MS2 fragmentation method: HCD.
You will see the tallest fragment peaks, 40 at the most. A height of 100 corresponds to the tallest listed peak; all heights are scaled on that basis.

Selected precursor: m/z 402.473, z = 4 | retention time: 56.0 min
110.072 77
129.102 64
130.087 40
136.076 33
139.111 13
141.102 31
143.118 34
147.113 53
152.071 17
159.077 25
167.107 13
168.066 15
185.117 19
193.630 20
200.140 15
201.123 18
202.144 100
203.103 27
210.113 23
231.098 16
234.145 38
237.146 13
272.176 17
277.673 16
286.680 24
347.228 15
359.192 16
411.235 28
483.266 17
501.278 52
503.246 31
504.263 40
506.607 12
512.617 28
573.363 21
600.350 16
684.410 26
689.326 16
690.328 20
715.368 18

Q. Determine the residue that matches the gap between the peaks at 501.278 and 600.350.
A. The spacing of 99.072 matches valine (V), whose residue mass is 99.068.

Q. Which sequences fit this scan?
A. ASRVSVADHSLHLSK (confidence 0.99)

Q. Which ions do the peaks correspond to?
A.
imm. H	110.07
y1-H2O	129.10
y1	147.11
b5	501.28
y1-NH3	130.09
y9^2	504.26
y2	234.15
y7^2	411.24
y14^3	512.62
y6	684.41
b2	159.08
int(SL)	201.12
b5-H2O	483.27
b6	600.35
y3	347.23

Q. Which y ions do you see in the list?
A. y1, y2, y3, y6, y7, y9 and y14.